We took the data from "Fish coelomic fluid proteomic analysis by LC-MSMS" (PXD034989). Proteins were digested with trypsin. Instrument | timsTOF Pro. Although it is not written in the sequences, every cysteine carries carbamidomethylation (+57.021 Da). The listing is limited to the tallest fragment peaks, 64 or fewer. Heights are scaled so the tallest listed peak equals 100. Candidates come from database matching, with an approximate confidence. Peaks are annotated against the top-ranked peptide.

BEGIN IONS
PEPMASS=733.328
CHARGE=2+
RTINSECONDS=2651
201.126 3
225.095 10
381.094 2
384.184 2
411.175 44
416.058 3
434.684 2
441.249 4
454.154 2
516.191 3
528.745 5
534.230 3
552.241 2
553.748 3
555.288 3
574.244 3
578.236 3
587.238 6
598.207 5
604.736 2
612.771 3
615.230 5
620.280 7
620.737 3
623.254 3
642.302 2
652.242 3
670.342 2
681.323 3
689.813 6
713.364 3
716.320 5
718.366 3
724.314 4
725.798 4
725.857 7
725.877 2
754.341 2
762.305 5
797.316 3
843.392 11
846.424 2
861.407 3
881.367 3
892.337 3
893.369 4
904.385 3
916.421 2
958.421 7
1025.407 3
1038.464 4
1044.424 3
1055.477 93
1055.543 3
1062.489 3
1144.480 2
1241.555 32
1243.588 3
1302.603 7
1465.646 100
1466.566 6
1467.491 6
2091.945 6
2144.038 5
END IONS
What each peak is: 441.249 -> y3 | 555.288 -> y4 | 843.392 -> y7 | 958.421 -> y8 | 1055.477 -> y9 | 1241.555 -> y10 | 689.813 -> y11 2+ | 225.095 -> b2 | 411.175 -> b3 | 623.254 -> b5 | 797.316 -> b7 | 1025.407 -> b9 | 1038.464 -> y9-NH3 | 612.771 -> y10-NH3 2+ | 578.236 -> b10-NH3 2+ | 724.314 -> precursor-H2O 2+ | 1465.646 -> precursor | 615.230 -> int(PDSSNN)
Peptide call: SHWPDSSNNFFK
Conf.: 99%
Mods: none; Matched intensity: 67%; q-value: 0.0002; Neutral mass: 1464.641 Da